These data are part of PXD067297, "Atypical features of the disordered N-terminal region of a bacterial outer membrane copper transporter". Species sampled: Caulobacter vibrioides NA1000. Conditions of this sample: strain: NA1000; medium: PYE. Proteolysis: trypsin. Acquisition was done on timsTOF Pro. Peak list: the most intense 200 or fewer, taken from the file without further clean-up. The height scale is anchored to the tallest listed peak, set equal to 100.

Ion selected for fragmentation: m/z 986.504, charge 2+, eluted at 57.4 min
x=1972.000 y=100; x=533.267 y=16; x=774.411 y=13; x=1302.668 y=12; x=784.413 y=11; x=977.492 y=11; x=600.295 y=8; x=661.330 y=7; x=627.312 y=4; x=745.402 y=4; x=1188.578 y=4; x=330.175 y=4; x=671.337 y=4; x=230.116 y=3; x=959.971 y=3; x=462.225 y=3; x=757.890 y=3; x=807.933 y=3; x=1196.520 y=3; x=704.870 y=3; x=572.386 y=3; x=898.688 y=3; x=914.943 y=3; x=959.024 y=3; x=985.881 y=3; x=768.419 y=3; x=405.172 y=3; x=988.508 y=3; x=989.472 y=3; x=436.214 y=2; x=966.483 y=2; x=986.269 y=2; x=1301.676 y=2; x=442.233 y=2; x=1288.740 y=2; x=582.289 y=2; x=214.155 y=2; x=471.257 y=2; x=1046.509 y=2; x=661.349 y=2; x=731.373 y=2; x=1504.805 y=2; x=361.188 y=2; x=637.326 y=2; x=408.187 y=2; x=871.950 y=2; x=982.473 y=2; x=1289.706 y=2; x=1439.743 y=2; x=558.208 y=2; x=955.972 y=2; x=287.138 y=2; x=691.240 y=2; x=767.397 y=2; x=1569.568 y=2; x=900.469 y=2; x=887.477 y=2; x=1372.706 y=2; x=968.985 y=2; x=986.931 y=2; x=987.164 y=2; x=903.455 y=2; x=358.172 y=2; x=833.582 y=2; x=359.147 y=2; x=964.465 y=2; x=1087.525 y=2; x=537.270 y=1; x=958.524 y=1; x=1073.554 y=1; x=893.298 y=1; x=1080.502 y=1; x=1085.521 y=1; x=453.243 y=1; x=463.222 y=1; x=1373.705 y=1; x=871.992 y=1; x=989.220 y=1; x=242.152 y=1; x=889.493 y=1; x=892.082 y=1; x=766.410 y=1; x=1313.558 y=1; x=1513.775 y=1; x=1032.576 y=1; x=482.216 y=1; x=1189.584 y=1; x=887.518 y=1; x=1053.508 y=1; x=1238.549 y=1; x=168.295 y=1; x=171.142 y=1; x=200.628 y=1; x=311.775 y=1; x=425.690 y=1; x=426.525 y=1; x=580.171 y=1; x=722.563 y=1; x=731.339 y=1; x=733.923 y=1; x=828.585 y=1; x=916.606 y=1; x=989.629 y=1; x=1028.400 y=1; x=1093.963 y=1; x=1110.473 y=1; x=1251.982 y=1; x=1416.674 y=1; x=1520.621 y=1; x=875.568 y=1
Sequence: TQGALEALDDAILQATGER
Assignment confidence: 0.99
Formula: C82H138N24O32 | Calculated monoisotopic mass: 1970.9909 Da | Explained intensity: 62% | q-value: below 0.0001 | Source protein: Short chain dehydrogenase (CCNA_01728, A0A0H3C836) | Residues: 44-62 | Protein's organism: Caulobacter vibrioides | Precursor neutral mass: 1970.993 Da | Order taken from the database: T1-Q2, G17-R19
Annotation:
b2: 230.116
int GAL: 242.152
b3: 287.138
a4: 330.175
b4: 358.172
y3: 361.188
b5-H2O: 453.243
y4: 462.225
b5: 471.257
y5: 533.267
b6-H2O: 582.289
b6: 600.295
y6: 661.330
b7: 671.337
b8-H2O: 766.410
b8-NH3: 767.397
y7: 774.411
b8: 784.413
y15^2+: 807.933
y17^2+: 871.950
y8: 887.477
y9: 958.524
prec-H2O^2+: 977.492
y10: 1073.554
b11: 1085.521
y11: 1188.578
y11 13C: 1189.584
y12: 1301.676
y13: 1372.706
y13 13C: 1373.705
b14: 1439.743
prec: 1972.000